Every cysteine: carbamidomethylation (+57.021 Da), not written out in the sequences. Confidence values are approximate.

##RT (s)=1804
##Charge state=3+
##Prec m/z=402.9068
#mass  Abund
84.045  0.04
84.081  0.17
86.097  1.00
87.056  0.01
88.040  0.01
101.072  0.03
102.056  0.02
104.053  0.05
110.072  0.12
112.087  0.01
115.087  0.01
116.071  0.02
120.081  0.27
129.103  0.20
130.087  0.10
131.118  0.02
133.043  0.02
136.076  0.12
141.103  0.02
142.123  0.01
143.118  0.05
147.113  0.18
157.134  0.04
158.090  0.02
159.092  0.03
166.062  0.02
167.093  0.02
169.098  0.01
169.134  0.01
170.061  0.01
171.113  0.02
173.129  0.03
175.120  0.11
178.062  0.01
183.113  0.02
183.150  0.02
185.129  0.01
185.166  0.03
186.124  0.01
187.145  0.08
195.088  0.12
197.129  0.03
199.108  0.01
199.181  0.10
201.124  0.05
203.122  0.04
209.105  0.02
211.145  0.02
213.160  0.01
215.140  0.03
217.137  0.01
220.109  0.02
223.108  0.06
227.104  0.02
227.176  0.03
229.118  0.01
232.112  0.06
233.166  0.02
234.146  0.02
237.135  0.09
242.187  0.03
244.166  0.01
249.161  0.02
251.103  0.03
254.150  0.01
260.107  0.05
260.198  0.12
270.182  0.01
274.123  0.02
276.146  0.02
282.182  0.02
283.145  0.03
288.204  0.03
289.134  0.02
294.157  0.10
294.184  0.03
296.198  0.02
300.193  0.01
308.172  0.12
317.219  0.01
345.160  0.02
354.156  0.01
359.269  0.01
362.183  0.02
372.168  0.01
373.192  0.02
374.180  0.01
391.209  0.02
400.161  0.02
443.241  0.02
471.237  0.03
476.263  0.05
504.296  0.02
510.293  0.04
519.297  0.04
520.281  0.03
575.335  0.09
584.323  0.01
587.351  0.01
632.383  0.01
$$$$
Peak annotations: 147.11 -> y1 +K | 260.20 -> y2 +L | 359.27 -> y3 +V | 519.30 -> y4 +C | 632.38 -> y5 +L | 195.09 -> b2 +GH | 294.16 -> b3 +V | 391.21 -> b4 +P | 504.30 -> b5 +L | 575.34 -> b6 +A | 129.10 -> y1-H2O | 130.09 -> y1-NH3 | 242.19 -> y2-H2O | 276.15 -> b3-H2O | 167.09 -> a2 | 282.18 -> internal PLA | 345.16 -> internal ALC | 373.19 -> internal LCV | 84.08 -> immonium K-NH3 | 86.10 -> immonium L/I | 110.07 -> immonium H | 133.04 -> immonium C(cam)
ID: GHVPLALCVLK 50%; or GHVPLAICVLK 50%
The sequence fits with Ile and with Leu.
Observed mass: 1205.699 Da

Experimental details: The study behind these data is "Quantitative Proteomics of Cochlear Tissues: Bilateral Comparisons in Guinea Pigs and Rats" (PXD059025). The study's record names Rattus norvegicus and Cavia porcellus. Whole cochlea protein extraction, SDS-PAGE separation (about 90 µg protein), in-gel trypsin digestion of gel slices; nanoLC (UltiMate 3000) on Q Exactive Orbitrap, data-dependent top-10 MS/MS, label-free. Enzyme used for proteolysis: trypsin. Fragmentation by HCD; spectra measured on Q Exactive.